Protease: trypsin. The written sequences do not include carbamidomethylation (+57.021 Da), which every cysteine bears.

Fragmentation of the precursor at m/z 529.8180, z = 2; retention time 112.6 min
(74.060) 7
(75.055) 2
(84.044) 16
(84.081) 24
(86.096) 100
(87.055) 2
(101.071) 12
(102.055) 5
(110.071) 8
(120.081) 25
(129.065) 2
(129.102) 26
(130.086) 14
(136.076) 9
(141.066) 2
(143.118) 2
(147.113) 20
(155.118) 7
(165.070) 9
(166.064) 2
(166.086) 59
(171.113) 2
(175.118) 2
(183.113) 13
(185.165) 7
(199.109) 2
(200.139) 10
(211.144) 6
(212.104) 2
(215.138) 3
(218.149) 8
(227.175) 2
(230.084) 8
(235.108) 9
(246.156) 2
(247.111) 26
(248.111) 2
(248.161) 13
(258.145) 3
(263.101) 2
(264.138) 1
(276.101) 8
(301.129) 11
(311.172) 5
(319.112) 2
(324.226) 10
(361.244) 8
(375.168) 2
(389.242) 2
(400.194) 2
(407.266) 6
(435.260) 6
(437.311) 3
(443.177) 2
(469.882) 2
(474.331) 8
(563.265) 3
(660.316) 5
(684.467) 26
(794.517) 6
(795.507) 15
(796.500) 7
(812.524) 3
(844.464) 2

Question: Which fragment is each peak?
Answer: y1 = 147.113, y2 = 248.161, y3 = 361.244, y4 = 474.331, y6 = 684.467, y7 = 812.524, b2 = 247.111, b3 = 375.168, y1-H2O = 129.102, y1-NH3 = 130.086, y7-H2O = 794.517, b2-CH4SO = 183.113, b3-CH4SO = 311.172, int(PLL) = 324.226, int(PLLL) = 437.311, imm(T) = 74.060, imm(Q-NH3) = 84.044, imm(K-NH3) = 84.081, imm(L/I) = 86.096, imm(Q) = 101.071

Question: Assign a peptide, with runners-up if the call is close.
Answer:
1. VM(ox)QPLLLTK: firm

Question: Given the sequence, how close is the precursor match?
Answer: The m/z calculates to 529.8176, so the error is +0.8 ppm.

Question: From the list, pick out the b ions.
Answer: b2 and b3.

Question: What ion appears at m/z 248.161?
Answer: The ion observed at m/z 248.161 is y2. It represents the last 2 residues (TK), charge 1+.

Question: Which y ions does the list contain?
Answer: y1, y2, y3, y4, y6 and y7.